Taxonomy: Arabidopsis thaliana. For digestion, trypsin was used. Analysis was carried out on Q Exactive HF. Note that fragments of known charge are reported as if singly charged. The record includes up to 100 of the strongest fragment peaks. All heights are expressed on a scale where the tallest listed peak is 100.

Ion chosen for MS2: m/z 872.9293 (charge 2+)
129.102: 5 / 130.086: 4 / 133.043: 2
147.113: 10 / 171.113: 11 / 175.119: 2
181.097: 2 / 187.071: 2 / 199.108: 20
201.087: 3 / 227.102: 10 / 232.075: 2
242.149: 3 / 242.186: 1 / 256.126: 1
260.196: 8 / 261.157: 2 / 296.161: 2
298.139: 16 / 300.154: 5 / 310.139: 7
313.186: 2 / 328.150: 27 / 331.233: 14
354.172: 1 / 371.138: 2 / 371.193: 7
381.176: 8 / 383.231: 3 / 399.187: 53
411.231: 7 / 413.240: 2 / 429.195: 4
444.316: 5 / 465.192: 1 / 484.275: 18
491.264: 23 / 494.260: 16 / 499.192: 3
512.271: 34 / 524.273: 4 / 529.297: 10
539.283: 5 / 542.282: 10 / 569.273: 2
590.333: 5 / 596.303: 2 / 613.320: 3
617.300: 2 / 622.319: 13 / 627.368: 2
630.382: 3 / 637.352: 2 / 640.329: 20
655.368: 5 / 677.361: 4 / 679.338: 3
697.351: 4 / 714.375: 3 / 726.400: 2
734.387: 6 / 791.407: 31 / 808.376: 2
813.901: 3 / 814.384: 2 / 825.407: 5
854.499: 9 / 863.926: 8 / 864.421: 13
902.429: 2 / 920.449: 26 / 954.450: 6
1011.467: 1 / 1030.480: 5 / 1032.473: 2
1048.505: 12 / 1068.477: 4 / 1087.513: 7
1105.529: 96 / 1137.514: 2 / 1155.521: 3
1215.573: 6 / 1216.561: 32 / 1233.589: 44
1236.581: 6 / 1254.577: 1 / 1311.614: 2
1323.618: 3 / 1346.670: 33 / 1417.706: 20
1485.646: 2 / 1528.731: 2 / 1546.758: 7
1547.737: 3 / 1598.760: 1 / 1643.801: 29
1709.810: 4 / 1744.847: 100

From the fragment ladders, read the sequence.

The precursor at m/z 872.9293 with charge 2+ has a neutral mass of 1743.844 Da.

y series, C-terminal end first, starting from the mass of water plus a proton (19.018):
y1 147.113: +128.095 = K
y2 260.196: +113.083 = L/I
y3 331.233: +71.037 = A
y4 491.264: +160.031 = C(+57.02)
y5 590.333: +99.069 = V
y6 677.361: +87.028 = S
y7 734.387: +57.026 = G
y8 791.407: +57.020 = G
y9 920.449: +129.042 = E
y10 1048.505: +128.056 = Q
y11 1105.529: +57.024 = G
y12 1233.589: +128.060 = Q
y13 1346.670: +113.081 = L/I
y14 1417.706: +71.036 = A
y15 1546.758: +129.052 = E
y16 1643.801: +97.043 = P
What is left from the last y ion to MH+: 101.05 = T

Reading from the N-terminal end, the b series starts at a proton (1.007):
b2 199.108: +198.101 = a mass that would fit P + T
b3 328.150: +129.042 = E
b4 399.187: +71.037 = A
b5 512.271: +113.084 = L/I
b6 640.329: +128.058 = Q
b7 697.351: +57.022 = G
b8 825.407: +128.056 = Q
b9 954.450: +129.043 = E
b10 1011.467: +57.017 = G
b12 1155.521: +144.054 = a mass that would fit G + S

The matched peptide is TPEALQGQEGGSVC(+57.02)ALK, calculated mass 1743.846 Da. Caveat: nothing in these steps tells L from I.

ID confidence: 99%
Peak identities:
mz,ion
147.11,y1
260.20,y2
331.23,y3
491.26,y4
590.33,y5
677.36,y6
734.39,y7
791.41,y8
920.45,y9
1048.51,y10
1105.53,y11
1233.59,y12
617.30,y12++
1346.67,y13
1417.71,y14
1546.76,y15
1643.80,y16
199.11,b2
328.15,b3
399.19,b4
512.27,b5
640.33,b6
697.35,b7
825.41,b8
954.45,b9
1011.47,b10
1155.52,b12
129.10,y1-H2O
130.09,y1-NH3
242.19,y2-H2O
1087.51,y11-H2O
1215.57,y12-H2O
1216.56,y12-NH3
1528.73,y15-H2O
181.10,b2-H2O
310.14,b3-H2O
381.18,b4-H2O
494.26,b5-H2O
622.32,b6-H2O
679.34,b7-H2O
808.38,b8-NH3
1137.51,b12-H2O
1236.58,b13-H2O
171.11,a2
300.15,a3
371.19,a4
484.28,a5
863.93,parent-H2O++
864.42,parent-NH3++
1744.85,parent
187.07,internal-EG
201.09,internal-EA
227.10,internal-PE
232.08,internal-C(+57.02)A
242.15,internal-LQ
298.14,internal-PEA
313.19,internal-ALQ
539.28,internal-PEALQ
596.30,internal-PEALQG
133.04,imm. C(cam)